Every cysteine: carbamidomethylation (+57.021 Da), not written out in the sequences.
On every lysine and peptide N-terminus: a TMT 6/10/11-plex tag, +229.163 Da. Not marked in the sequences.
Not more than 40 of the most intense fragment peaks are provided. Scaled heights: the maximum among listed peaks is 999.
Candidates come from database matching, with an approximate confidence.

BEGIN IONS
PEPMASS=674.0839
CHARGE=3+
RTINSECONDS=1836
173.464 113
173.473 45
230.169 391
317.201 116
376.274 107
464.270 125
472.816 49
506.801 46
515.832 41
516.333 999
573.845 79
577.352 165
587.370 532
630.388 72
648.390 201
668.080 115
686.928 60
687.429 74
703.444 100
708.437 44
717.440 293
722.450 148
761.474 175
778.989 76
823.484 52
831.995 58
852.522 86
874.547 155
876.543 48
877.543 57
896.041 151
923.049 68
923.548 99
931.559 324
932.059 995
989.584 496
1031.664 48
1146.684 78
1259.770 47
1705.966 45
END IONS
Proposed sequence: SFLALLDSKPNK
Certainty: 99%
Modifications: only the fixed ones | Molecular formula: C85[13C]12H161N18[15N]3O24 | Theoretical neutral mass: 2019.2337 Da | Precursor mass error: -1.9 ppm | Protein: Ubiquitin-like domain-containing protein (CTHT_0006060, G0RYB1) | Location: 10-21 | Protein's organism: Chaetomium thermophilum | Order taken from the database: P10-N11
Fragment ions:
- tag ion, 230.169
- b_1+, 317.201
- y_1+, 376.274
- b_2+, 464.270
- y_4++, 472.816
- y_5++, 516.333
- y_6++, 573.845
- b_3+, 577.352
- y_3+, 587.370
- y_7++, 630.388
- b_4+, 648.390
- p-H2O+++, 668.080
- y_8++, 686.928
- y_8++ isotope, 687.429
- b_9-H2O++, 708.437
- b_9++, 717.440
- y_9++, 722.450
- b_5+, 761.474
- y_10++, 778.989
- y_11++, 852.522
- b_7+, 989.584
- y_5+, 1031.664
- y_6+, 1146.684
- y_7+, 1259.770

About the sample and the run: The specimen is from Thermochaetoides thermophila. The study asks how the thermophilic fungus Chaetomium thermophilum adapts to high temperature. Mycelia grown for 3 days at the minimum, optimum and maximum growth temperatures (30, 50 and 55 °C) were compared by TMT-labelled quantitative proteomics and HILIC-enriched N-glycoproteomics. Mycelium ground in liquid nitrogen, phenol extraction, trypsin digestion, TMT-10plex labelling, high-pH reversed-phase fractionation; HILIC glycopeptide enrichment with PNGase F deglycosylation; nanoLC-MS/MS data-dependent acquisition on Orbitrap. Conditions of this sample: strain: CGMCC 3.17990; material: mycelium; medium: CCM medium; time: 3 days growth; temperature: 30, 50 and 55 °C mixed in one TMT set; fraction: 14. enzyme=trypsin. Instrument = Q Exactive Plus; fragmentation = HCD.